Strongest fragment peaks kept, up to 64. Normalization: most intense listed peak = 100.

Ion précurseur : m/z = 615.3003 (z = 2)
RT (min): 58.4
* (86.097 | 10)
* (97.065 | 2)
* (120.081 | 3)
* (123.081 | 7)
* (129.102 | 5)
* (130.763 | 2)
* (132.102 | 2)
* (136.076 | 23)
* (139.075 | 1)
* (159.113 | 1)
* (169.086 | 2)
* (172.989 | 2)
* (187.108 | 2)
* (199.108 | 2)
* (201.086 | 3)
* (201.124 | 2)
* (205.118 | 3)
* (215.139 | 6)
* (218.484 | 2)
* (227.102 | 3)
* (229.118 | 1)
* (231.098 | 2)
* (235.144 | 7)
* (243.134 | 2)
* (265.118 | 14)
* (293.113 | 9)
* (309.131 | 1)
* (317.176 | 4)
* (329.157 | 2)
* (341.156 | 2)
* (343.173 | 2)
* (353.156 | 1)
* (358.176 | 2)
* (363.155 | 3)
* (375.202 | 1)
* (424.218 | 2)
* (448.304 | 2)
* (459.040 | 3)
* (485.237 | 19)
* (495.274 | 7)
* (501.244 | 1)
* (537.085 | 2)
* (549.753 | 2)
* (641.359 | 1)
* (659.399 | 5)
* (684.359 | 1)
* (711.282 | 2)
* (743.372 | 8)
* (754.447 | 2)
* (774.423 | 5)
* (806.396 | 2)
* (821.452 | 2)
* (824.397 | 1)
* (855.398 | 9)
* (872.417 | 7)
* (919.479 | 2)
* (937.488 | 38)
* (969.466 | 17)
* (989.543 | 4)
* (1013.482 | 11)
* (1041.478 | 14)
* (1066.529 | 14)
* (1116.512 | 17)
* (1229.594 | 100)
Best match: YEYDRKWGI
Chance of being right: 99%
Modifications: none
Elemental formula: C58H80N14O16
Mass error: -1.3 ppm
Intensity explained: 59%
Cleavages seen: 7 of 8
Protein: Lymphocyte antigen 75 (LY75, O60449)
Protein's organism: Homo sapiens
Observed mass: 1228.586 Da
Order not fixed by the main ion series: R5-K6
Explained peaks:
* (86.097 | 10) = imm. L/I
* (97.065 | 2) = unassigned
* (120.081 | 3) = unassigned
* (123.081 | 7) = unassigned
* (129.102 | 5) = unassigned
* (130.763 | 2) = unassigned
* (132.102 | 2) = y1
* (136.076 | 23) = imm. Y
* (139.075 | 1) = unassigned
* (159.113 | 1) = unassigned
* (169.086 | 2) = unassigned
* (172.989 | 2) = unassigned
* (187.108 | 2) = unassigned
* (199.108 | 2) = unassigned
* (201.086 | 3) = unassigned
* (201.124 | 2) = unassigned
* (205.118 | 3) = unassigned
* (215.139 | 6) = unassigned
* (218.484 | 2) = unassigned
* (227.102 | 3) = unassigned
* (229.118 | 1) = unassigned
* (231.098 | 2) = unassigned
* (235.144 | 7) = unassigned
* (243.134 | 2) = unassigned
* (265.118 | 14) = a2
* (293.113 | 9) = b2
* (309.131 | 1) = unassigned
* (317.176 | 4) = unassigned
* (329.157 | 2) = unassigned
* (341.156 | 2) = unassigned
* (343.173 | 2) = unassigned
* (353.156 | 1) = unassigned
* (358.176 | 2) = unassigned
* (363.155 | 3) = unassigned
* (375.202 | 1) = y3
* (424.218 | 2) = unassigned
* (448.304 | 2) = unassigned
* (459.040 | 3) = unassigned
* (485.237 | 19) = unassigned
* (495.274 | 7) = unassigned
* (501.244 | 1) = unassigned
* (537.085 | 2) = unassigned
* (549.753 | 2) = b8^2+
* (641.359 | 1) = unassigned
* (659.399 | 5) = y5
* (684.359 | 1) = unassigned
* (711.282 | 2) = unassigned
* (743.372 | 8) = unassigned
* (754.447 | 2) = unassigned
* (774.423 | 5) = y6
* (806.396 | 2) = unassigned
* (821.452 | 2) = unassigned
* (824.397 | 1) = unassigned
* (855.398 | 9) = b6
* (872.417 | 7) = unassigned
* (919.479 | 2) = y7-H2O
* (937.488 | 38) = y7
* (969.466 | 17) = unassigned
* (989.543 | 4) = unassigned
* (1013.482 | 11) = a7
* (1041.478 | 14) = b7
* (1066.529 | 14) = y8
* (1116.512 | 17) = unassigned
* (1229.594 | 100) = precursor

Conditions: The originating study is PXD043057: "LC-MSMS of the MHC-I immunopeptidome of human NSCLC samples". Biological source: Homo sapiens. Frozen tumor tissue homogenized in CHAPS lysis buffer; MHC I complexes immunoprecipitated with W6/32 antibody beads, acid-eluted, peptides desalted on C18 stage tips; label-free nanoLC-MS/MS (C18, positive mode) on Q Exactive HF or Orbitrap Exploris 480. Sample details: material: lung tumor tissue; clinical group: non-small cell lung carcinoma; extract: MHC class I immunoprecipitation (W6/32), eluted peptides. These are peptides measured without any protease digest.